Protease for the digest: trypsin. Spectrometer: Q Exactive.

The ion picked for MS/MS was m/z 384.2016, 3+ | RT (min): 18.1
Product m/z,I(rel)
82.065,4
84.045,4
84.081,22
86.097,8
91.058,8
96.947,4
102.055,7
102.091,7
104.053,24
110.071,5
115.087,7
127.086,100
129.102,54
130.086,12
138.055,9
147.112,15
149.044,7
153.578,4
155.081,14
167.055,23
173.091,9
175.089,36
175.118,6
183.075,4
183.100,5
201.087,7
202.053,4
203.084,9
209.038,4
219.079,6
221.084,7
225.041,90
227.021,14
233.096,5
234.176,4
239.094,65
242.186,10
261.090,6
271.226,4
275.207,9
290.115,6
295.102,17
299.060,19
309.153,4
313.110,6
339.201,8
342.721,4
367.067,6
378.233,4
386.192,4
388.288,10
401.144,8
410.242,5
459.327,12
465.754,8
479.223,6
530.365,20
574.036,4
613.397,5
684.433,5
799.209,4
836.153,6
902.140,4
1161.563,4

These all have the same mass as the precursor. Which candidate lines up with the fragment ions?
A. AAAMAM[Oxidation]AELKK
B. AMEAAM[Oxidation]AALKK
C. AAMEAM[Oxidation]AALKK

Answer B: AMEAAM[Oxidation]AALKK. Matched fragment ions of the b and y series: 3 for A, 8 for B and 6 for C.

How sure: 95%
Close rivals: AM[Oxidation]EAAMAALKK (confidence 5%)
Labelled peaks under the best match: y1 147.11, y2 275.21, y3 388.29, y4 459.33, y5 530.37, y6++ 339.20, y8++ 410.24, b2 203.08, y1-H2O 129.10, y1-NH3 130.09, y6-CH4SO 613.40, y7-CH4SO 684.43, y9-H2O++ 465.75, a2 175.09, int(AAM[Oxidation]) 290.12, imm. E-H2O 84.05, imm. K-NH3 84.08, imm. L/I 86.10, imm. E 102.06, imm. M 104.05